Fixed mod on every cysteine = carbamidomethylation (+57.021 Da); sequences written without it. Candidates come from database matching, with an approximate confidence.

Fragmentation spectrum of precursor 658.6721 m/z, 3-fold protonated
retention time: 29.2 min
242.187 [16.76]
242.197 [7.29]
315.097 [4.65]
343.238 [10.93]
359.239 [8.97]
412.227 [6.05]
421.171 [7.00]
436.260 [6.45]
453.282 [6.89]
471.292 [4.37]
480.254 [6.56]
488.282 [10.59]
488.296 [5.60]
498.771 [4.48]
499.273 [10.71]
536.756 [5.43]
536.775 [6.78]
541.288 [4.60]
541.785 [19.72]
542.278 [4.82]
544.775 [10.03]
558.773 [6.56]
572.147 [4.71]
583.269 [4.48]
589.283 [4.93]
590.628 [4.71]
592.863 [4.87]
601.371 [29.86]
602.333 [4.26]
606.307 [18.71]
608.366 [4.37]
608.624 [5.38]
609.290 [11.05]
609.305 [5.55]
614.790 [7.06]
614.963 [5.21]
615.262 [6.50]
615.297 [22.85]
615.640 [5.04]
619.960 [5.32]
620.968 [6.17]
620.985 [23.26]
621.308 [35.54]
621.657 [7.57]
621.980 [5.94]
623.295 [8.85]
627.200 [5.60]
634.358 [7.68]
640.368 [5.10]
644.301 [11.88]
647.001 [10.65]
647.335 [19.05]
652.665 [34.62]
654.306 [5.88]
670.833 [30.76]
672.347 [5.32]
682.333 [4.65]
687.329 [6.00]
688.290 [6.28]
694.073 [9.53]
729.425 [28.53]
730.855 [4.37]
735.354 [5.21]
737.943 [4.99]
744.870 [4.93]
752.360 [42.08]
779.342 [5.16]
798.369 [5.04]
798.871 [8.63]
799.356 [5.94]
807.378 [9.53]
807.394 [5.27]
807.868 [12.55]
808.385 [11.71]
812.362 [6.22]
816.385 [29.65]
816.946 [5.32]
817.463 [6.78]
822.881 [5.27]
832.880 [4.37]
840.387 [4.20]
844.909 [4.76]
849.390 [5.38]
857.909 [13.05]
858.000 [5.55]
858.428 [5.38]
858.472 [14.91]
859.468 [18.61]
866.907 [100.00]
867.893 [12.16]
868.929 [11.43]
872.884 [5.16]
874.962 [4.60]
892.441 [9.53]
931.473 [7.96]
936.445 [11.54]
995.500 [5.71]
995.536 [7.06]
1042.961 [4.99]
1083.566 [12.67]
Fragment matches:
359.239  y3
488.282  y4
601.371  y5
729.425  y6
858.472  y7
995.536  y8
541.785  y9 2+
606.307  y10 2+
670.833  y11 2+
752.360  y12 2+
816.385  y13 2+
866.907  y14 2+
242.187  b2
343.238  b3
471.292  b4
634.358  b5
892.441  b7
558.773  b9 2+
623.295  b10 2+
687.329  b11 2+
808.385  b13 2+
807.378  y13-H2O 2+
807.868  y13-NH3 2+
857.909  y14-H2O 2+
453.282  b4-H2O
735.354  b12-NH3 2+
652.665  parent-H2O 3+
421.171  int. QYE
Suggested sequence: LKTQYEESHEQIEALR [uncertain]; or IKTQYEESHEQIEALR [uncertain]
The sequence fits with Ile and with Leu.

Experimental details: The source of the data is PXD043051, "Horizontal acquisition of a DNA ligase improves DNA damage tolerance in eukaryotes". The analysed material came from Adineta vaga. Sample details: material: whole animal soluble protein extract. Proteolysis: trypsin. Measured on timsTOF Pro.